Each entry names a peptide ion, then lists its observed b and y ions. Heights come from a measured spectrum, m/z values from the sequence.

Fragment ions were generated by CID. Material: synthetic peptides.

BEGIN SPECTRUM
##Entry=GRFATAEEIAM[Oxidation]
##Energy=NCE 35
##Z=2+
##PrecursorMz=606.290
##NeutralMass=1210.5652
m/z, I(rel), assignment
862.405, 100, b8
1046.526, 52, b10
350.174, 43, y3
431.706, 35, b8^2+
432.235, 35, b4
975.489, 29, b9
523.767, 19, b10^2+
237.090, 14, y2
488.248, 10, b9^2+
533.283, 7, b5
733.363, 7, b7
479.217, 6, y4
577.779, 5, y10^2+
679.297, 3, y6
367.185, 3, b7^2+
780.344, 2, y7
998.450, 1, y9
851.382, 1, y8
267.145, 1, b5^2+
214.130, 1, b2
361.198, 1, b3
END SPECTRUM

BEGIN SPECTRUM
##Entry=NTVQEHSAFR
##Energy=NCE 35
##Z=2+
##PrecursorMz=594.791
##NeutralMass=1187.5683
m/z, I(rel), assignment
874.417, 100, y7
487.246, 77, y8^2+
746.358, 57, y6
617.315, 54, y5
480.257, 40, y4
973.485, 27, y8
537.770, 18, y9^2+
216.098, 15, b2
572.267, 13, b5
709.326, 13, b6
393.224, 12, y3
315.166, 11, b3
1014.464, 8, b9
322.187, 8, y2
796.358, 7, b7
867.396, 5, b8
443.225, 4, b4
175.119, 3, y1
309.161, 1, y5^2+
373.683, 1, y6^2+
355.167, 1, b6^2+
434.201, 1, b8^2+
507.736, 1, b9^2+
1074.533, 1, y9
END SPECTRUM

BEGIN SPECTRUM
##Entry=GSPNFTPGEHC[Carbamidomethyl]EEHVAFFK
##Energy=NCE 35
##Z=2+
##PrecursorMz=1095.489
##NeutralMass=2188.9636
m/z, I(rel), assignment
1586.706, 100, y13
1023.462, 86, y17^2+
793.856, 42, y13^2+
1022.436, 40, b18^2+
1303.589, 25, y10
948.902, 23, b17^2+
844.380, 20, y14^2+
1678.691, 18, b15
1166.530, 17, y9
1687.753, 16, y14
512.287, 14, y4
1006.499, 12, y8
748.414, 12, y6
1024.448, 11, b10
1442.564, 10, b13
875.368, 9, b16^2+
877.457, 9, y7
441.250, 8, y3
1749.729, 8, b16
1489.653, 6, y12
604.273, 6, b6
611.355, 6, y5
1313.521, 5, b12
1066.978, 4, y18^2+
503.225, 4, b5
887.389, 4, b9
1896.797, 3, b17
652.298, 3, y10^2+
1579.623, 3, b14
1184.479, 2, b11
1834.822, 2, y15
1432.631, 2, y11
1948.865, 2, y16
701.325, 1, b7
790.315, 1, b14^2+
721.786, 1, b13^2+
657.264, 1, b12^2+
END SPECTRUM

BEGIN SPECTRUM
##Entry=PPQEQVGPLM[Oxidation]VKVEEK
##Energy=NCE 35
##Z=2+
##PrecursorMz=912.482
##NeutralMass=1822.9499
m/z, I(rel), assignment
679.341, 100, b6
774.908, 99, b14^2+
1145.623, 87, y10
839.429, 83, b15^2+
863.956, 80, y15^2+
1192.603, 61, b11
710.387, 50, b13^2+
1093.535, 43, b10
504.266, 40, y4
580.273, 39, b5
946.499, 36, b9
1320.698, 34, b12
452.214, 33, b4
736.362, 31, b7
1419.766, 30, b13
1088.602, 26, y9
632.361, 23, y5
1244.692, 22, y11
815.429, 20, y14^2+
731.430, 19, y6
405.198, 15, y3
1372.750, 14, y12
1548.809, 13, b14
878.465, 13, y7
1501.793, 12, y13
660.853, 8, b12^2+
323.171, 8, b3
573.315, 6, y10^2+
833.415, 3, b8
276.155, 3, y2
1629.852, 2, y14
622.850, 2, y11^2+
496.278, 2, y8^2+
1677.852, 2, b15
1726.904, 2, y15
991.549, 1, y8
END SPECTRUM

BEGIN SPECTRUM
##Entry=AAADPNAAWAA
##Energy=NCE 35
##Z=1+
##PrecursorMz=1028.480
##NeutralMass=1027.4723
m/z, I(rel), assignment
682.315, 100, b8
868.395, 92, b9
939.432, 56, b10
611.278, 44, b7
700.341, 41, y7
540.241, 30, b6
957.442, 9, y10
426.198, 7, b5
815.368, 3, y8
329.146, 2, b4
END SPECTRUM

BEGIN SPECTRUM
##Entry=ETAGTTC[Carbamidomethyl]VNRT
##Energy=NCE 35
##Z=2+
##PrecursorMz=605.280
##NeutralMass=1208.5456
m/z, I(rel), assignment
750.356, 100, y6
390.210, 79, y3
649.309, 69, y5
545.751, 69, b10^2+
490.235, 69, y9^2+
489.278, 47, y4
908.425, 39, y8
276.167, 24, y2
979.463, 24, y9
851.404, 20, y7
454.716, 13, y8^2+
820.351, 11, b8
460.204, 9, b5
540.759, 6, y10^2+
934.393, 6, b9
561.251, 6, b6
231.098, 5, b2
721.282, 4, b7
302.135, 3, b3
426.206, 3, y7^2+
375.682, 3, y6^2+
359.156, 2, b4
325.158, 1, y5^2+
1090.495, 1, b10
1080.510, 1, y10
END SPECTRUM

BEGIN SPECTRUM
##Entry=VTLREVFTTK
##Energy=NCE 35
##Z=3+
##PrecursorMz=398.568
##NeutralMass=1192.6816
m/z, I(rel), assignment
497.290, 100, y8^2+
547.814, 71, y9^2+
496.277, 9, y4
201.123, 8, b2
147.113, 4, y1
349.208, 3, y3
440.748, 3, y7^2+
599.351, 2, b5
248.642, 2, y4^2+
698.420, 1, b6
423.248, 1, b7^2+
300.179, 1, b5^2+
470.309, 1, b4
235.658, 1, b4^2+
595.345, 1, y5
524.295, 1, b9^2+
298.176, 1, y5^2+
473.771, 1, b8^2+
724.388, 1, y6
314.207, 1, b3
175.108, 1, y3^2+
845.488, 1, b7
946.536, 1, b8
880.489, 1, y7
END SPECTRUM

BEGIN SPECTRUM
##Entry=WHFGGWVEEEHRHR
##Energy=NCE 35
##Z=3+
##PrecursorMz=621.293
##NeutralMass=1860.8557
m/z, I(rel), assignment
769.866, 100, y12^2+
771.336, 30, b6
696.332, 23, y11^2+
324.146, 21, b2
471.214, 7, b3
838.395, 6, y13^2+
697.799, 6, b11^2+
303.173, 4, y4^2+
844.379, 4, b13^2+
432.215, 4, y6^2+
585.257, 3, b5
605.338, 3, y4
528.235, 3, b4
367.694, 2, y5^2+
546.271, 2, y8^2+
667.821, 2, y10^2+
500.227, 1, b8^2+
564.749, 1, b9^2+
639.310, 1, y9^2+
312.178, 1, y2
775.850, 1, b12^2+
496.736, 1, y7^2+
734.380, 1, y5
468.279, 1, y3
863.423, 1, y6
999.447, 1, b8
175.119, 1, y1
870.405, 1, b7
435.706, 1, b7^2+
629.270, 1, b10^2+
1257.532, 1, b10
386.172, 1, b6^2+
264.621, 1, b4^2+
1128.490, 1, b9
236.111, 1, b3^2+
293.132, 1, b5^2+
1091.534, 1, y8
1394.591, 1, b11
END SPECTRUM

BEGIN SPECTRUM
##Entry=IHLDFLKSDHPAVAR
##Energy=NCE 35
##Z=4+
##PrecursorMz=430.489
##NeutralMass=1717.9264
m/z, I(rel), assignment
490.268, 100, y13^3+
490.767, 100, y9^2+
402.880, 98, b10^3+
257.161, 86, y5^2+
414.231, 49, y11^3+
535.955, 48, y14^3+
603.817, 26, b10^2+
251.150, 23, b2
345.224, 18, y3
416.262, 18, y4
547.309, 14, y10^2+
479.261, 11, b4
513.314, 11, y5
458.910, 8, b12^3+
325.690, 5, y6^2+
364.234, 5, b3
365.209, 5, y10^3+
452.574, 5, y12^3+
626.330, 4, b5
515.612, 4, b14^3+
739.414, 3, b6
246.156, 3, y2
678.357, 3, y12^2+
175.119, 2, y1
327.514, 2, y9^3+
535.287, 2, b9^2+
620.844, 2, y11^2+
383.204, 2, y7^2+
491.933, 1, b13^3+
650.373, 1, y6
357.194, 1, b9^3+
255.805, 1, y7^3+
435.231, 1, b11^3+
173.116, 1, y3^2+
370.211, 1, b6^2+
240.134, 1, b4^2+
852.432, 1, y8
477.774, 1, b8^2+
434.258, 1, b7^2+
734.899, 1, y13^2+
208.634, 1, y4^2+
652.343, 1, b11^2+
803.428, 1, y14^2+
1069.568, 1, b9
182.621, 1, b3^2+
737.396, 1, b13^2+
765.400, 1, y7
954.541, 1, b8
867.509, 1, b7
687.862, 1, b12^2+
END SPECTRUM

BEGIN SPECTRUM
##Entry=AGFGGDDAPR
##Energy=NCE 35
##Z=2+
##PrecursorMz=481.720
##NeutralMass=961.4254
m/z, I(rel), assignment
417.691, 100, y8^2+
687.306, 66, y7
630.284, 30, y6
446.201, 16, y9^2+
272.172, 14, y2
458.236, 12, y4
343.209, 11, y3
573.263, 10, y5
276.134, 8, b3
333.156, 8, b4
691.268, 6, b8
620.231, 6, b7
505.204, 5, b6
390.177, 5, b5
834.374, 3, y8
344.156, 2, y7^2+
175.119, 1, y1
891.396, 1, y9
788.321, 1, b9
287.135, 1, y5^2+
END SPECTRUM

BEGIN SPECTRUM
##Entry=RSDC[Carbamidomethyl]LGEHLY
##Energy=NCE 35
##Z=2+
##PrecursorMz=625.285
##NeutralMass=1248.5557
m/z, I(rel), assignment
478.206, 100, b8^2+
534.748, 55, b9^2+
818.346, 19, b7
955.405, 12, b8
359.167, 5, b3
432.224, 4, y3
891.403, 3, y7
295.165, 3, y2
689.304, 2, b6
632.282, 2, b5
519.198, 1, b4
618.288, 1, y5
561.267, 1, y4
731.372, 1, y6
1006.430, 1, y8
409.677, 1, b7^2+
244.140, 1, b2
345.155, 1, b6^2+
1068.489, 1, b9
1093.462, 1, y9
446.205, 1, y7^2+
182.081, 1, y1
503.719, 1, y8^2+
END SPECTRUM

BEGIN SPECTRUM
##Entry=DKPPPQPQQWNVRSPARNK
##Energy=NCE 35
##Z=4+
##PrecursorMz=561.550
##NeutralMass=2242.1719
m/z, I(rel), assignment
790.924, 100, y13^2+
527.618, 28, y13^3+
661.682, 16, b17^3+
663.346, 15, b6
678.368, 15, y11^2+
332.177, 13, b6^2+
614.339, 8, y10^2+
635.006, 8, y16^3+
553.618, 7, b14^3+
244.129, 5, b2
602.655, 5, y15^3+
521.299, 5, y9^2+
535.287, 4, b5
672.379, 4, y6
742.397, 4, y12^2+
276.831, 3, y7^3+
438.235, 3, b4
209.132, 3, y3^2+
699.696, 2, b18^3+
488.294, 2, y4
495.267, 2, y12^3+
508.762, 1, b9^2+
268.147, 1, b5^2+
452.581, 1, y11^3+
760.399, 1, b7
444.732, 1, b8^2+
414.744, 1, y7^2+
708.357, 1, b12^2+
570.305, 1, y14^3+
341.182, 1, b3
854.953, 1, y14^2+
609.648, 1, b16^3+
903.480, 1, y15^2+
464.278, 1, y8^2+
710.056, 1, y18^3+
658.823, 1, b11^2+
417.257, 1, y3
309.854, 1, y8^3+
585.347, 1, y5
828.480, 1, y7
878.450, 1, b15^2+
601.801, 1, b10^2+
261.156, 1, y2
786.408, 1, b13^2+
380.703, 1, b7^2+
888.457, 1, b8
293.177, 1, y5^2+
927.548, 1, y8
171.095, 1, b3^2+
195.787, 1, y5^3+
1016.516, 1, b9
1041.591, 1, y9
1000.532, 1, y17^2+
END SPECTRUM

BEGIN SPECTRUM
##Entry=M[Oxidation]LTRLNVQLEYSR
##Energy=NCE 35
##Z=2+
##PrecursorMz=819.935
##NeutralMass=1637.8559
m/z, I(rel), assignment
1214.656, 100, b10
425.214, 96, y3
689.363, 88, b11^2+
1121.595, 71, y9
795.400, 47, y6
745.403, 47, b6
1008.511, 43, y8
746.418, 43, y12^2+
1464.752, 35, b12
667.341, 31, y5
631.360, 30, b5
894.468, 29, y7
1085.614, 28, b9
486.768, 28, b8^2+
554.257, 27, y4
972.530, 26, b8
518.276, 25, b4
543.310, 25, b9^2+
844.471, 24, b7
732.879, 23, b12^2+
561.301, 15, y9^2+
1377.719, 14, b11
639.352, 12, y10^2+
362.174, 12, b3
373.205, 10, b6^2+
261.127, 7, b2
1277.696, 6, y10
398.203, 5, y6^2+
262.151, 5, y2
1378.744, 5, y11
END SPECTRUM